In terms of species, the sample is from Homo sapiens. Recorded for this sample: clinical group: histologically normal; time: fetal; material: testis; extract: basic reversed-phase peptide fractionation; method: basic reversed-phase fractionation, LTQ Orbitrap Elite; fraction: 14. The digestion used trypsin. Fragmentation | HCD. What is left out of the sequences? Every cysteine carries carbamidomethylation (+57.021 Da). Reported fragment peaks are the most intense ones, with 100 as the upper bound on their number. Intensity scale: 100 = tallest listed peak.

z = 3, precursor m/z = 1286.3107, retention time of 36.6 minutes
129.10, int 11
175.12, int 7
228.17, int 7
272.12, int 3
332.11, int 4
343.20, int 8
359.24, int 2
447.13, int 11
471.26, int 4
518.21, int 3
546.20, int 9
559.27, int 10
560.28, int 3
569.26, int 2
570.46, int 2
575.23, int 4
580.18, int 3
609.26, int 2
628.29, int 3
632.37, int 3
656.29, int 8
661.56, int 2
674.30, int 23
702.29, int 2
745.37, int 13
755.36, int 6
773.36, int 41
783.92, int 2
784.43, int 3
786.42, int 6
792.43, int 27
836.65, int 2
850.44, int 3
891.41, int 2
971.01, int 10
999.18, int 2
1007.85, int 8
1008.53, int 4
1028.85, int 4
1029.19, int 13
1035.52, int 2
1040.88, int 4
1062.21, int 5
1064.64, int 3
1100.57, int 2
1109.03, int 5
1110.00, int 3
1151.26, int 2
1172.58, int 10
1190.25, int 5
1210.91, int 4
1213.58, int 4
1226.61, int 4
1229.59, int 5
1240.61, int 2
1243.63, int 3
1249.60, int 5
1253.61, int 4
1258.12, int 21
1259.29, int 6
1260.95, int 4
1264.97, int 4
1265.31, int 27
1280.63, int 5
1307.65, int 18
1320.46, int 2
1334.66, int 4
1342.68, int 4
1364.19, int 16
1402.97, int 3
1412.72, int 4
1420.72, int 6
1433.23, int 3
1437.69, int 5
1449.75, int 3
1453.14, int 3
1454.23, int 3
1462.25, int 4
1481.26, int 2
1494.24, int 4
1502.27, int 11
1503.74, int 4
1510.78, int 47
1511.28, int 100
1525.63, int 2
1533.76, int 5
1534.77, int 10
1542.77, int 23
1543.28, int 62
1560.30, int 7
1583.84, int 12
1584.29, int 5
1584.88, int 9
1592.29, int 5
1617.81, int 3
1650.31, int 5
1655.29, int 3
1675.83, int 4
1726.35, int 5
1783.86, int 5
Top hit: VKDTDDVPM[Oxidation]ILVGNKCDLEDERVVGKEQGQNLAR
Estimated confidence: secure
PTMs: oxidation on M9
Formula: C160H270N48O58S2
Cleavages seen: 18 of 33
Measured neutral mass: 3855.910 Da
Order not shown by the fragments: V1-K2, T4-D5, K15-D17, L18-D20, E21-V24, G25-E27, Q28-N31, L32-A33
Fragment matches:
| m/z | ion |
|---|---|
| 175.12 | y(1) |
| 228.17 | b(2) |
| 332.11 | internal DTD |
| 343.20 | b(3) |
| 359.24 | y(3) |
| 447.13 | internal DTDD |
| 471.26 | internal PM[Oxidation]IL |
| 559.27 | b(5) |
| 656.29 | b(6)-18 |
| 674.30 | b(6) |
| 745.37 | a(7) |
| 755.36 | b(7)-18 |
| 773.36 | b(7) |
| 783.92 | y(14)-17^2 |
| 784.43 | y(14)-17^2 13C |
| 786.42 | y(7) |
| 792.43 | y(14)^2 |
| 971.01 | y(17)^2 |
| 1100.57 | y(10) |
| 1172.58 | y(20)^2 |
| 1229.59 | y(21)^2 |
| 1243.63 | b(11) |
| 1249.60 | y(22)-17^2 |
| 1258.12 | y(22)^2 |
| 1264.97 | parent-64^3 |
| 1280.63 | parent-17^3 |
| 1307.65 | y(23)^2 |
| 1342.68 | b(12) |
| 1364.19 | y(24)^2 |
| 1420.72 | y(25)^2 |
| 1449.75 | b(14)-64 |
| 1462.25 | y(26)-64^2 |
| 1494.24 | y(26)^2 |
| 1510.78 | y(27)-64^2 |
| 1511.28 | y(27)-64^2 13C |
| 1533.76 | y(27)-18^2 |
| 1542.77 | y(27)^2 |
| 1543.28 | y(27)^2 13C |
| 1560.30 | y(28)-64^2 |
| 1583.84 | y(14) |
| 1592.29 | y(28)^2 |
| 1783.86 | b(16)-18 |